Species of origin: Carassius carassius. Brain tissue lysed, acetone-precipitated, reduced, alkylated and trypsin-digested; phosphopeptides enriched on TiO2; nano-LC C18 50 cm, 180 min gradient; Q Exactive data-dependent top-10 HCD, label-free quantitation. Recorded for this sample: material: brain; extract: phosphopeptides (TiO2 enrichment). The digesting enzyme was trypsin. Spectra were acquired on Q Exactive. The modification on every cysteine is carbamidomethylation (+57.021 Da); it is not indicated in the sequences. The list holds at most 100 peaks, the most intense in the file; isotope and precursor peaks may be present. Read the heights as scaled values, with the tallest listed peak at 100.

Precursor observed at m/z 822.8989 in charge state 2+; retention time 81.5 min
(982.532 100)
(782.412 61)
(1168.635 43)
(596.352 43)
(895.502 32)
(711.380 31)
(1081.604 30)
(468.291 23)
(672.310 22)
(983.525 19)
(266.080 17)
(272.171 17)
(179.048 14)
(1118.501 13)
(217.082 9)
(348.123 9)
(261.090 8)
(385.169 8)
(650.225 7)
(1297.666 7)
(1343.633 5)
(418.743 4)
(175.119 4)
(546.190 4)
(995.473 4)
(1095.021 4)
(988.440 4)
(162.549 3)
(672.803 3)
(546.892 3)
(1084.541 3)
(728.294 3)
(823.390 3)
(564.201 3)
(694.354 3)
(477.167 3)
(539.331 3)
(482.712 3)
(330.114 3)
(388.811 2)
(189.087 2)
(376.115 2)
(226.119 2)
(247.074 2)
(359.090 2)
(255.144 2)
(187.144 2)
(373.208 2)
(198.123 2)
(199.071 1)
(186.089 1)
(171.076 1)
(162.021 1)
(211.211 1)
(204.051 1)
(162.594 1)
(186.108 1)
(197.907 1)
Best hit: TDMESVSLADGAPVPR
Estimated probability: 99%
Also possible: none found
Formula: C68H113N19O26S; Monoisotopic mass: 1643.7825 Da; Precursor mass error: +0.5 ppm; Measured neutral mass: 1643.783 Da; Residues whose order the peaks leave open: T1-D2, P13-V14
Assignments: y1 175.119; y2 272.171; y4 468.291; y5 539.331; y6 596.352; y7 711.380; y8 782.412; y9 895.502; y10 982.532; y11 1081.604; y12 1168.635; y13 1297.666; b2 217.082; b3 348.123; b4 477.167; b5 564.201; y2-NH3 255.144; y7-NH3 694.354; b2-H2O 199.071; b3-H2O 330.114; b5-H2O 546.190; a2 189.087; GAP internal 226.119; DM internal 247.074; ME internal 261.090; DME internal 376.115